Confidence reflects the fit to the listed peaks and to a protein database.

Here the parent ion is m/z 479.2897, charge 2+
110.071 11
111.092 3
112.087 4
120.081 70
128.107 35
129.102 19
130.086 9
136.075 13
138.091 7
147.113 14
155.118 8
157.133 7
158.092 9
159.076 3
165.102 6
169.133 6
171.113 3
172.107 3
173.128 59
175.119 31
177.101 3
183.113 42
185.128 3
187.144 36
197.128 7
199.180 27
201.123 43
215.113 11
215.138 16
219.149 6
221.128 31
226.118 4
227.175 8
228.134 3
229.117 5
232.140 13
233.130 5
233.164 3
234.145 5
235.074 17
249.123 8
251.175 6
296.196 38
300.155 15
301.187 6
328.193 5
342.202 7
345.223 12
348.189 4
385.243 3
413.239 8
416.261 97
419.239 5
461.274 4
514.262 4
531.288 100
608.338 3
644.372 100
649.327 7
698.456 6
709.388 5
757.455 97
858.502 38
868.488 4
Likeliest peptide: VTLLDAIGR
Conf.: moderate
Not ruled out: VTLLDALGR (very weak)
Mass alone cannot separate the I and L versions.
Fragment annotation for the first candidate: y1 (175.119), y2 (232.140), y3 (345.223), y4 (416.261), y5 (531.288), y6 (644.372), y7 (757.455), y8 (858.502), b2 (201.123), y1-NH3 (158.092), y2-NH3 (215.113), y3-NH3 (328.193), y5-NH3 (514.262), b2-H2O (183.113), b3-H2O (296.196), a2 (173.128), internal AI-CO (157.133), internal IG (171.113), internal AI (185.128), internal TL-CO (187.144), internal TL-H2O (197.128), internal LL-CO (199.180), internal TL (215.138), internal LL (227.175), internal LD (229.117), internal LDA (300.155), internal LLD (342.202), internal LLDA (413.239), immonium R-NH3 (112.087)

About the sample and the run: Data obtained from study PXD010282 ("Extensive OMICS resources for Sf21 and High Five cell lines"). Species in the dataset: Spodoptera frugiperda and Trichoplusia ni. Recorded for this sample: strain: Sf21; material: cells; extract: tryptic peptides, high pH reversed-phase prefractionated; method: MaxQuant Andromeda peak list, HCD FTMS. For digestion, trypsin was used. Where isotope peaks gave a fragment's charge, it was converted to its singly charged m/z.